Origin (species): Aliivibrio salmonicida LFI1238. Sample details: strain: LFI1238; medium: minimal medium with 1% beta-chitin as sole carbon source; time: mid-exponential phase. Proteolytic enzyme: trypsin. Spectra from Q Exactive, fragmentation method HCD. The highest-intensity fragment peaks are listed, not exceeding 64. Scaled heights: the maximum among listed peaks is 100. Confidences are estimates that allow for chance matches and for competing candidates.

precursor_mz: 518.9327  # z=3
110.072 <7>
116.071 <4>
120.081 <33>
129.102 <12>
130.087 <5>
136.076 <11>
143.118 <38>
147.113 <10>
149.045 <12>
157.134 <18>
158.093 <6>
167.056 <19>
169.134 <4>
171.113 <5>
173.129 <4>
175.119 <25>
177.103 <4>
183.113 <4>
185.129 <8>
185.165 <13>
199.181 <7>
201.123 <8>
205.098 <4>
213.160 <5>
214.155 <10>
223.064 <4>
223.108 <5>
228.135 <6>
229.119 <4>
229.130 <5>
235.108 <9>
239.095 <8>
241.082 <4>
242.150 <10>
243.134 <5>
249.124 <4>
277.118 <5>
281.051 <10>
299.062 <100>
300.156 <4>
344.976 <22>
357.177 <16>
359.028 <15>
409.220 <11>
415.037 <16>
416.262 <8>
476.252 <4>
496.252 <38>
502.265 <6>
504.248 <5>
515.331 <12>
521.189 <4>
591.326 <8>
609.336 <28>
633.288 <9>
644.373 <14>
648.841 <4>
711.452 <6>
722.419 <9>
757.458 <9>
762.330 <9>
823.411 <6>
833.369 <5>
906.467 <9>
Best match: (cam)-LADFEEALLSYAR (90%)
Modifications: carbamidomethylation on the N-terminus | Elemental formula: C70H107N17O23 | Monoisotopic mass: 1553.7726 Da | Precursor error: +2.4 ppm | Matched intensity: 40% | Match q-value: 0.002 | Species: Aliivibrio salmonicida | Order not shown by the fragments: Y11-A12
Peak assignments:
496.252: y(4)
143.118: a(1)
120.081: F immonium
609.336: y(5)
175.119: y(1)
357.177: b(3)
409.220: y(3)
136.076: Y immonium
214.155: a(2)
242.150: b(2)
762.330: b(6)
722.419: y(6)
633.288: b(5)
591.326: y(5)-H2O
158.093: y(1)-NH3
171.113: b(1)
833.369: b(7)
229.130: y(2)-NH3
504.248: b(4)
476.252: a(4)
521.189: int(DFEE)